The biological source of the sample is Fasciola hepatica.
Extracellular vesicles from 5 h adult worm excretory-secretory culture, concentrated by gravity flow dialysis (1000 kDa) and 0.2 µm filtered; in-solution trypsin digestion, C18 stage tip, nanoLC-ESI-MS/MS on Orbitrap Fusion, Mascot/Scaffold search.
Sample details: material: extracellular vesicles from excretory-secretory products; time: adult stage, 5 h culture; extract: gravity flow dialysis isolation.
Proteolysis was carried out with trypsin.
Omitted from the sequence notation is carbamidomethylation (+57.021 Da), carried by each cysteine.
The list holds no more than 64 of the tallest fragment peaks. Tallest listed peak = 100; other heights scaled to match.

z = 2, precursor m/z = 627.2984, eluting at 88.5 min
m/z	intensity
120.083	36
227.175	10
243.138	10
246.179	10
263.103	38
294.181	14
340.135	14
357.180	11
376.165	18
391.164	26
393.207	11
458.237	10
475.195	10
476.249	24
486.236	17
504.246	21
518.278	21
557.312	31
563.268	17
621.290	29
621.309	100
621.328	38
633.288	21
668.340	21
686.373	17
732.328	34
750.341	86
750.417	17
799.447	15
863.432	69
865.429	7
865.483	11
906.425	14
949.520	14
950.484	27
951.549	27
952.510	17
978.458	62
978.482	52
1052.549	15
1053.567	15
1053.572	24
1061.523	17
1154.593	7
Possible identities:
* GAFDLEPMM[Oxidation]VK | 60%
* GAFDLEPM[Oxidation]MVK | 40%
The peaks do not settle the modification site.
Protein match: Otoferlin (D915_003628, A0A4E0S279) | Organism: Fasciola hepatica | Neutral mass: 1252.582 Da
What each peak is (first sequence): 120.083 imm F, 246.179 y2+, 263.103 int FD, 391.164 b4+, 476.249 a5+, 486.236 b5-H2O+, 504.246 b5+, 557.312 y5-CH4SO+, 563.268 y9++, 621.309 y5+, 633.288 b6+, 732.328 y6-H2O+, 750.341 y6+, 863.432 y7+, 978.458 y8+